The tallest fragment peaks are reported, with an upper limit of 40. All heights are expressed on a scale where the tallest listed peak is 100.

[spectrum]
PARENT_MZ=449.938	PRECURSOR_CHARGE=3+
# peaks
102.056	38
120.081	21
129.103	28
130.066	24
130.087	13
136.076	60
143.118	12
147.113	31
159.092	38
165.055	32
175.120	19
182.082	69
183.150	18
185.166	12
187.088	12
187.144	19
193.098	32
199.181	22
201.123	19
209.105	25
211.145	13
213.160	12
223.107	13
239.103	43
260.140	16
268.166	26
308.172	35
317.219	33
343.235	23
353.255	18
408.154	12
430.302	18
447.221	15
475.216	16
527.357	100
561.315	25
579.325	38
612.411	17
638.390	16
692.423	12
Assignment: AHVLTGLEPLGLK, 0.99
PTMs: none
Formula: C62H106N16O17
Share of listed intensity explained: 41%
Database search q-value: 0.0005
Source protein: Polyketide synthase protein (SMACR_00527, A0A8S8ZZJ1)
Location: 2228-2240
Organism: Sordaria macrospora
Measured neutral mass: 1346.792 Da
What each peak is: y_5 (527.357) | b_6 (579.325) | Imm-E (102.056) | b_3 (308.172) | y_3 (317.219) | y_1 (147.113) | y_1-H2O (129.103) | internal PLG (268.166) | b_6-H2O (561.315) | b_2 (209.105) | y_4 (430.302) | y_6-H2O (638.390) | y_1-NH3 (130.087)

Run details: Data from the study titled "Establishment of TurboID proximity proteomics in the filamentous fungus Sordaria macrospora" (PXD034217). The sample material stems from Sordaria macrospora. Experimental condition: material: mycelium; medium: Sordaria Westergaard's medium with 50 nM biotin and 40 mg/L arginine; time: 4 days growth; treatment: biotin boost 10 µM, 30 min; extract: biotin affinity purification (Strep-Tactin). The digesting enzyme was trypsin. Recorded on Q Exactive HF. Fragment m/z values are singly charged equivalents where a charge could be assigned, and as recorded otherwise.